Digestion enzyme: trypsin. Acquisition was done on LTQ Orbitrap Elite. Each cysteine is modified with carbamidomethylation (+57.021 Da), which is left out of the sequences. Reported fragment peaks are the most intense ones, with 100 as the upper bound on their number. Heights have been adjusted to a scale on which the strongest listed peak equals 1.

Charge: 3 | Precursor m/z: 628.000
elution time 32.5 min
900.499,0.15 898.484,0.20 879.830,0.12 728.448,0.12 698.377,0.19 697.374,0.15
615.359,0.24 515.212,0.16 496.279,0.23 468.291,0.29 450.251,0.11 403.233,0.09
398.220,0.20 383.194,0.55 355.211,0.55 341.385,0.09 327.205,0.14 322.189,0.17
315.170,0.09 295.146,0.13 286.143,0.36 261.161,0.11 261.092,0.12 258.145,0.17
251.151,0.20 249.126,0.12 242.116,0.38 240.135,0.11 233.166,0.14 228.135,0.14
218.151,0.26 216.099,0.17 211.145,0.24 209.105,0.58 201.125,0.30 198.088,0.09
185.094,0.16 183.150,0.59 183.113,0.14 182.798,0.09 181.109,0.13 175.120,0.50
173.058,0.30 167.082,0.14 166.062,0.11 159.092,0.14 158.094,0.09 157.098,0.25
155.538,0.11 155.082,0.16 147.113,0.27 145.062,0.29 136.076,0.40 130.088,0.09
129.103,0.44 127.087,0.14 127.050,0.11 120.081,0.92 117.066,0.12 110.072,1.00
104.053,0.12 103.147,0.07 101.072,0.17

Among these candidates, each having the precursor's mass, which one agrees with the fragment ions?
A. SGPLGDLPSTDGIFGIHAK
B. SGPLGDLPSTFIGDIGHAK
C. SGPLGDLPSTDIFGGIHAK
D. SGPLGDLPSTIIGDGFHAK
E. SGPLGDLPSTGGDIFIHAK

Option E, SGPLGDLPSTGGDIFIHAK. b and y ions with a match: 6 for A, 6 for B, 6 for C, 5 for D and 9 for E.

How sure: 99%
Explained peaks:
y1 +K: 147.113
y2 +A: 218.151
y3 +H: 355.211
y4 +I: 468.291
y5 +F: 615.359
y6 +I: 728.448
y8 +GD: 900.499
b2 +SG: 145.062
b3 +P: 242.116
y1-H2O: 129.103
y1-NH3: 130.088
y2-NH3: 201.125
b2-H2O: 127.050
a2: 117.066
internal TGG-H2O: 198.088
internal TGG: 216.099
internal LGD: 286.143
internal IHA: 322.189
internal PLGD: 383.194
internal FIH: 398.220
internal PLGDL: 496.279
internal PSTGGD: 515.212
immonium H: 110.072
immonium F: 120.081